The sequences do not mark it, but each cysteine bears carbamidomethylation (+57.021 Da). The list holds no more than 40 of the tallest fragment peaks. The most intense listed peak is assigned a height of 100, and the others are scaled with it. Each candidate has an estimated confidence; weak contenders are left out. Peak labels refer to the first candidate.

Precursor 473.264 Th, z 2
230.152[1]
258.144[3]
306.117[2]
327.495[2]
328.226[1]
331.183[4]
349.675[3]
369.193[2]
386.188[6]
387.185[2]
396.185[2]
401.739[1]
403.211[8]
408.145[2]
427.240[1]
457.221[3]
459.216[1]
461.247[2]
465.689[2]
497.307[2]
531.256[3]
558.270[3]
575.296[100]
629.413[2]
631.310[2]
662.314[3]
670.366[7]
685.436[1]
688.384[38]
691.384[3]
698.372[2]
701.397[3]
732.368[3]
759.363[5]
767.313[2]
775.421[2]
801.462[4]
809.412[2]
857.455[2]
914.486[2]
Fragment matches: y3 403.211 | y5 575.296 | y6 688.384 | y7 801.462 | b3 258.144 | y3-17 386.188 | y4-17 457.221 | y5-17 558.270 | y6-18 670.366 | a3 230.152
Proposed sequence: SGLLTAPMR (near certain, 99%)
Mods: none
Formula: C40H72N12O12S
Matched intensity: 73%
Bonds covered: 4 of 8
Protein: Holliday junction branch migration complex subunit RuvB (ruvB, A5FJE5)
Position in protein: 164-172
Order not shown by the fragments: S1-G2, T5-A6, P7-R9

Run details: Species of origin: Flavobacterium johnsoniae. The protease used was trypsin. Instrument for these spectra: timsTOF Pro.